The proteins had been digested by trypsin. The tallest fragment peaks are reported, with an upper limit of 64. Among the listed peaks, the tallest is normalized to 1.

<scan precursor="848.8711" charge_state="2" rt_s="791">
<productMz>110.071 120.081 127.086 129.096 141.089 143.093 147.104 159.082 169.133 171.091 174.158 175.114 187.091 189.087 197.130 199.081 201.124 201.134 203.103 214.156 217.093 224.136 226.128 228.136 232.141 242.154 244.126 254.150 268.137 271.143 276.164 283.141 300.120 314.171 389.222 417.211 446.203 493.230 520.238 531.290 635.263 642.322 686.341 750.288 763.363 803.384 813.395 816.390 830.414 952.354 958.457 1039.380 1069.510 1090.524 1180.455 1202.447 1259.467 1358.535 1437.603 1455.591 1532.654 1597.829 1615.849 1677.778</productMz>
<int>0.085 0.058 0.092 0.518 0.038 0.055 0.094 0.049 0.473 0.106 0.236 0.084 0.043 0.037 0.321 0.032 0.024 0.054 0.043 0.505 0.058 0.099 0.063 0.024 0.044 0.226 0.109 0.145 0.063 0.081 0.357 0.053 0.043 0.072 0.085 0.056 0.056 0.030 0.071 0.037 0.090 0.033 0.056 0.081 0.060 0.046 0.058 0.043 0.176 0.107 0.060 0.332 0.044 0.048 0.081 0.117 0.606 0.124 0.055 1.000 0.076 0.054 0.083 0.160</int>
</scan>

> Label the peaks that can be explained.
169.133: int(PV-CO) | 197.130: int(PV) | 214.156: a2 | 224.136: b2-H2O | 242.154: b2 | 254.150: int(PVG) | 276.164: y2 | 417.211: int(PVGY) | 520.238: y4 | 635.263: y5 | 750.288: y6 | 952.354: y8 | 1039.380: y9 | 1202.447: y10 | 1259.467: y11 | 1358.535: y12 | 1455.591: y13

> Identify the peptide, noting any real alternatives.
QIPVGYSSN[Deamidated]DDEDTR
Confidence in the match: strong
Alternative assignments: n/a

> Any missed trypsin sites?
No.

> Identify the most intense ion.
The signal at m/z 1455.591 corresponds to y13, namely the last 13 residues (PVGYSSNDDEDTR), charge 1+.